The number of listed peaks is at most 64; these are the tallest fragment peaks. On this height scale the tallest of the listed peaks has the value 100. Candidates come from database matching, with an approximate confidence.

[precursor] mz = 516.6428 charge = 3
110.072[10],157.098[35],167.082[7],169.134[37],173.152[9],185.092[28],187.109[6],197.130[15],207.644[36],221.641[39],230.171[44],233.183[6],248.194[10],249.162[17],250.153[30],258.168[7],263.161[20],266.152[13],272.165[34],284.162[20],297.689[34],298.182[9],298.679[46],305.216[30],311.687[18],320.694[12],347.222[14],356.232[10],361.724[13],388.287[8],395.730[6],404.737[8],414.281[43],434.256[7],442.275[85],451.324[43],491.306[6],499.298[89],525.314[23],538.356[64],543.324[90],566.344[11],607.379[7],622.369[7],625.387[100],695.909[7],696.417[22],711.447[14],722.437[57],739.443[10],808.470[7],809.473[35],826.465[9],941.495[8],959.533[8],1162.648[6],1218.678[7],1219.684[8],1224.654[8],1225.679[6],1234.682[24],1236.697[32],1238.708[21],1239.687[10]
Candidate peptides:
1. (tmtpro)-HTPVSPSSK(tmtpro): 99%
Modifications: a TMTpro tag on the N-terminus and a TMTpro tag on K9
Formula: C56[13C]14H116N14[15N]4O20
Monoisotopic mass: 1546.8964 Da
Precursor error: +6.5 ppm
Share of listed intensity explained: 62%
Bonds covered: 8 of 8
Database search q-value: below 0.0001
Protein: Ankyrin-2 (Ank2, Q8C8R3)
Measured neutral mass: 1546.907 Da
Peak identities:
y3 625.387
b2 543.324
b1 442.275
y2 538.356
y4 722.437
a1 414.281
y1 451.324
b1^2 221.641
int PV-CO 169.134
int SP-CO 157.098
y5 809.473
b2^2 272.165
intact tag 305.216
int SP 185.092
b2-H2O 525.314
int PVS 284.162
b2-H2O^2 263.161
b3-H2O^2 311.687
int PV 197.130
a4 711.447
y4^2 361.724
int PVS-H2O 266.152
b3^2 320.694
b4 739.443
imm. H 110.072
b5-H2O^2 404.737
b3-H2O 622.369
int SP-H2O 167.082
b5-H2O 808.470
y3-H2O 607.379
int VS 187.109

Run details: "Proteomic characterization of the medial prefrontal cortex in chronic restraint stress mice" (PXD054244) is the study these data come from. The sample material stems from Mus musculus. Sample details: material: medial prefrontal cortex. Peptides were produced with trypsin as the protease. What were the spectra measured on? Orbitrap Fusion Lumos.